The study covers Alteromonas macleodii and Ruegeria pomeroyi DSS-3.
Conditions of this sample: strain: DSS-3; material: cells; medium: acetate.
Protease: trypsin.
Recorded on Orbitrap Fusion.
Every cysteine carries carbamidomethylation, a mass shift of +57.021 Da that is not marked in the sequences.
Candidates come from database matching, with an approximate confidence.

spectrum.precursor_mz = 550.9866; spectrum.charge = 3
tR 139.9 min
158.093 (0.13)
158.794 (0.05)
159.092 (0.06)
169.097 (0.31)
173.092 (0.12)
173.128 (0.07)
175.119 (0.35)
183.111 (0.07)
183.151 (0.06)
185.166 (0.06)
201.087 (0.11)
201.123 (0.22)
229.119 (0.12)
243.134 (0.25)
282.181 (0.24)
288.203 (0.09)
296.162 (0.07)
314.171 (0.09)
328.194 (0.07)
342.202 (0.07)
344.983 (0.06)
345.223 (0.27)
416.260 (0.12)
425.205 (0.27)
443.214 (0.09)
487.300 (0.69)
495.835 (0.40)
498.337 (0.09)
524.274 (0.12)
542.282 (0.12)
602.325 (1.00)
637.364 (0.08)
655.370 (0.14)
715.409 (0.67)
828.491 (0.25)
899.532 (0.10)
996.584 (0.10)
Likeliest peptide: EALEVLPAILDAAGIR
How sure: tentative
Lower-ranked matches: EALEVLPALLDAAGIR, tentative
The I/L forms fit the peaks equally well.
Measured neutral mass: 1649.938 Da
Peak annotations, taking the likeliest candidate:
ion	m/z
y1	175.119
y2	288.203
y3	345.223
y4	416.260
y5	487.300
y6	602.325
y7	715.409
y8	828.491
y9	899.532
y10	996.584
b2	201.087
b3	314.171
b4	443.214
b5	542.282
b6	655.370
y1-NH3	158.093
y3-NH3	328.194
b3-H2O	296.162
b4-H2O	425.205
b5-H2O	524.274
a2	173.092
internal PA	169.097
internal EV-CO	201.123
internal EV	229.119
internal LE	243.134
internal LPA	282.181
internal LEV	342.202